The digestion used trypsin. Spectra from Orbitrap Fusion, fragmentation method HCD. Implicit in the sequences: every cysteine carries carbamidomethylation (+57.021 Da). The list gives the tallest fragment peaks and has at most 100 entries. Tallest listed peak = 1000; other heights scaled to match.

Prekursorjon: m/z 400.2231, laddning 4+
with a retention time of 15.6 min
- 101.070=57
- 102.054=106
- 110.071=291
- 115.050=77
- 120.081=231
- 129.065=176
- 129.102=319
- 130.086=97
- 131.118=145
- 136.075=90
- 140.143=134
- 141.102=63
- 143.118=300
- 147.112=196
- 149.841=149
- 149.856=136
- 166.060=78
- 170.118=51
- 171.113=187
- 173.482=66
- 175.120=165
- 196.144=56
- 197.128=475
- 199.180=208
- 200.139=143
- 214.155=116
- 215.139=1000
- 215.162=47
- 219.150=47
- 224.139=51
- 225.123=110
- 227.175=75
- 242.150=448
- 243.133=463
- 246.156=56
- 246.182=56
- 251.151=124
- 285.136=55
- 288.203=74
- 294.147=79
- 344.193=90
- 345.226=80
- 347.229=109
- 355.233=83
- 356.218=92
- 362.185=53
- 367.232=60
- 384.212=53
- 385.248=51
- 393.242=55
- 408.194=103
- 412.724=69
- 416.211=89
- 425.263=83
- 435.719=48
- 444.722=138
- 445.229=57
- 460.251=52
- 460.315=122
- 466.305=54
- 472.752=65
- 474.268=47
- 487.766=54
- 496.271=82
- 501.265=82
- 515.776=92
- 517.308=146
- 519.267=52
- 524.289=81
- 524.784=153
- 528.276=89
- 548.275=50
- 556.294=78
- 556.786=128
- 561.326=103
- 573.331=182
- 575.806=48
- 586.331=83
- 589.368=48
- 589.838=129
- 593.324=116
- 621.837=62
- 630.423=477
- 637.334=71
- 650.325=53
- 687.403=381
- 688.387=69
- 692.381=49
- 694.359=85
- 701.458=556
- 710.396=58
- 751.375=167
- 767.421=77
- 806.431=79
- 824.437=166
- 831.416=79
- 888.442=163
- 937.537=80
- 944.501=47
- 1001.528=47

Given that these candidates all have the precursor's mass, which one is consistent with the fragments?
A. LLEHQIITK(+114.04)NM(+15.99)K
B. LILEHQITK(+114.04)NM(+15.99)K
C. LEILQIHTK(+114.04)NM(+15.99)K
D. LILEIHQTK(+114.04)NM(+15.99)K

LEILQIHTK(+114.04)NM(+15.99)K, labeled C.

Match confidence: very strong, 99%
Fragment assignments:
101.070 immonium Q
102.054 immonium E
110.071 immonium H
129.102 y1-H2O+
130.086 y1-NH3+
147.112 y1+
215.139 a2+
225.123 b2-H2O+
243.133 b2+
294.147 y2+
344.193 y3-CH4SO+
355.233 ILQ internal
356.218 b3+
408.194 y3+
412.724 y6-CH4SO++
435.719 y6-H2O++
444.722 y6++
501.265 y7++
556.294 y8-H2O++
556.786 y8-NH3++
586.331 y4-CH4SO+
589.838 y9-CH4SO++
621.837 y9++
650.325 y4+
751.375 y5+
824.437 y6-CH4SO+
888.442 y6+
1001.528 y7+